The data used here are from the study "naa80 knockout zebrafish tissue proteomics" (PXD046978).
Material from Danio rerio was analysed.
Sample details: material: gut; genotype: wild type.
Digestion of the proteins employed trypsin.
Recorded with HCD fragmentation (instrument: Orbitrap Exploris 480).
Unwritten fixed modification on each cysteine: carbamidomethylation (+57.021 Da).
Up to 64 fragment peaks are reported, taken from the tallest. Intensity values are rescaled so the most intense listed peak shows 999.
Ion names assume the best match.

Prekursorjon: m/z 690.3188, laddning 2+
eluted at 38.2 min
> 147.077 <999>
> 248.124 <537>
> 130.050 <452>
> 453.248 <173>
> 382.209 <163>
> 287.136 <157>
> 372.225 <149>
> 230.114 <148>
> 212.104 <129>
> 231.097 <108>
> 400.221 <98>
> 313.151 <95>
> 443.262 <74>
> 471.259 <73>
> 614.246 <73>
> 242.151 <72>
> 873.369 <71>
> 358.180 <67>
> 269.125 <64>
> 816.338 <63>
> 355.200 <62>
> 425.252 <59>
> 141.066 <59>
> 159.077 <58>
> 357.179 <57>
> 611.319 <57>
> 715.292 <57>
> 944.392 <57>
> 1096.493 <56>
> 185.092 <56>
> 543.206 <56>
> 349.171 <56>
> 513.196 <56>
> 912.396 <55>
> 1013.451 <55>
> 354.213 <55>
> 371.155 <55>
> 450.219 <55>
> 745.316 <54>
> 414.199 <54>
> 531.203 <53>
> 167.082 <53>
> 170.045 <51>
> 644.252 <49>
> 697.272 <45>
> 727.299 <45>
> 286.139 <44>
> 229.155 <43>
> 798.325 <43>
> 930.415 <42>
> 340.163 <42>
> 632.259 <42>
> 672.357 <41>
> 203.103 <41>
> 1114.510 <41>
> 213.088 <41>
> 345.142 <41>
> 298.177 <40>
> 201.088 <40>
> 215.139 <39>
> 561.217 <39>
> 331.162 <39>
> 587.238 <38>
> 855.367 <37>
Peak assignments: 147.08 [y1], 248.12 [y2], 349.17 [y3], 450.22 [y4], 159.08 [b2], 230.11 [b3], 287.14 [b4], 400.22 [b5], 471.26 [b6], 930.42 [b11], 130.05 [y1-NH3], 231.10 [y2-NH3], 331.16 [y3-H2O], 141.07 [b2-H2O], 212.10 [b3-H2O], 269.13 [b4-H2O], 382.21 [b5-H2O], 453.25 [b6-H2O], 611.32 [b8-H2O], 1013.45 [b12-H2O], 1114.51 [b13-H2O], 372.23 [a5], 443.26 [a6], 185.09 [internal TT-H2O], 203.10 [internal TT], 242.15 [internal AGL], 345.14 [internal AGTD]
Interpretation: GTAGLAGTDGETTTQ, probability 99%
PTMs: none | Monoisotopic mass: 1378.6212 Da | Precursor mass error: +1.3 ppm | Share of listed intensity explained: 67% | Backbone bonds with an ion: 9 of 14 | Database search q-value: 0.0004 | Species: Danio rerio | Termini: one end was not made by the enzyme | Order taken from the database: G1-T2, G7-E11